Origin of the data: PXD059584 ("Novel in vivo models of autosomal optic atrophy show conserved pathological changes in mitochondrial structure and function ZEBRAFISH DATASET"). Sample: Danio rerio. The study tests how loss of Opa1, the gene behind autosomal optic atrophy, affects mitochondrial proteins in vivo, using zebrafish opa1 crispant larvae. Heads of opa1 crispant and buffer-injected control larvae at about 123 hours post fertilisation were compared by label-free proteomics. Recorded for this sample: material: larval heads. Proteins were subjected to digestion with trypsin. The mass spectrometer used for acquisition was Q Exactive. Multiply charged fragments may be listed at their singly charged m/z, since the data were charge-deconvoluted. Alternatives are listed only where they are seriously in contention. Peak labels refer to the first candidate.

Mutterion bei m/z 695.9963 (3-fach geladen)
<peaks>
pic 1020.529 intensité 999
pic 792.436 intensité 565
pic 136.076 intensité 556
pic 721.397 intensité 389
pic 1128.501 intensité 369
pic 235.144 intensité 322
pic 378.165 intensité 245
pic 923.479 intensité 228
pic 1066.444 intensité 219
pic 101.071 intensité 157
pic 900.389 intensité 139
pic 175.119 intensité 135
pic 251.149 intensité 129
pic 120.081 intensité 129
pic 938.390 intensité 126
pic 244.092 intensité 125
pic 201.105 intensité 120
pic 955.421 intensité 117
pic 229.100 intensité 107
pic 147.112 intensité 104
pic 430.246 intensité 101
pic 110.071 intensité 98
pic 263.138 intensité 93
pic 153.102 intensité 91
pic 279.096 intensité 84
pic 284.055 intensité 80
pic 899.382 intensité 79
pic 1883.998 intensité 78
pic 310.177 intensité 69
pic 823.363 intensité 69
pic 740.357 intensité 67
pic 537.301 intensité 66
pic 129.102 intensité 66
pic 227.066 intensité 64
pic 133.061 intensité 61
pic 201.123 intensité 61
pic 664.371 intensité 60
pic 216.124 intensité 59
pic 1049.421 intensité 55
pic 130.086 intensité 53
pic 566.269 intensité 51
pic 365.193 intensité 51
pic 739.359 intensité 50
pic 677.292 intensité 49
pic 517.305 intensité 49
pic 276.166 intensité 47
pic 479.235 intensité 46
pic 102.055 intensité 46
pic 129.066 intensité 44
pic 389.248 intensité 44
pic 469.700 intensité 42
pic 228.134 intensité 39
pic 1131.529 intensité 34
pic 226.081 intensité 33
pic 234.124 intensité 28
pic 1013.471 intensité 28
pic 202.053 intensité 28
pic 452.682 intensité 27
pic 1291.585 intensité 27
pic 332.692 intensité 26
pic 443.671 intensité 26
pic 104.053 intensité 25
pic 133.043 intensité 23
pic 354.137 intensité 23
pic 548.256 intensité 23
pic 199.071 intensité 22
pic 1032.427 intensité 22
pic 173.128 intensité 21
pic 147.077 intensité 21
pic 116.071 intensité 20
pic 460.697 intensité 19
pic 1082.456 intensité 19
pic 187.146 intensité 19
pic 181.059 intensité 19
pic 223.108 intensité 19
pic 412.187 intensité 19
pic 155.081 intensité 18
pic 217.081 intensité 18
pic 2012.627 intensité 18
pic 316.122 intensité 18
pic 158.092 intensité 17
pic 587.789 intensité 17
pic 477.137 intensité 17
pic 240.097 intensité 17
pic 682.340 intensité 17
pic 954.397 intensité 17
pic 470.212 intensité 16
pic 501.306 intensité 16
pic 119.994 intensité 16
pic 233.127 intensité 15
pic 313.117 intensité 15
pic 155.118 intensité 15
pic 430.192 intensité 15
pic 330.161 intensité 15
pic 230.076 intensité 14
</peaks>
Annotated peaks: y1+ at 175.119, y2+ at 276.166, y3+ at 389.248, y4+ at 517.305, y5+ at 664.371, y5++ at 332.692, y6+ at 721.397, y7+ at 792.436, y8+ at 923.479, y9+ at 1020.529, b2+ at 251.149, b3+ at 365.193, b4+ at 479.235, b5+ at 566.269, b7+ at 823.363, b7++ at 412.187, b8+ at 938.390, b8++ at 469.700, b9+ at 1066.444, y1-NH3+ at 158.092, b5-H2O+ at 548.256, b6-H2O+ at 677.292, b8-H2O++ at 460.697, b9-NH3+ at 1049.421, internal AG at 129.066, internal SE-H2O at 199.071, internal PM-CO at 201.105, internal SE at 217.081, internal PM at 229.100, internal QD at 244.092, internal NNS at 316.122, imm(Q) at 101.071, imm(E) at 102.055, imm(M) at 104.053, imm(H) at 110.071, imm(F) at 120.081
Possible identities:
* LHNNSEQDQPMAGFQLTR (confidence 99%)
PTMs: none
Mass error: -1.3 ppm
Intensity explained: 53%
Bonds covered: 15 of 17
Measured neutral mass: 2084.967 Da
Residues whose order the peaks leave open: L1-H2, E6-Q7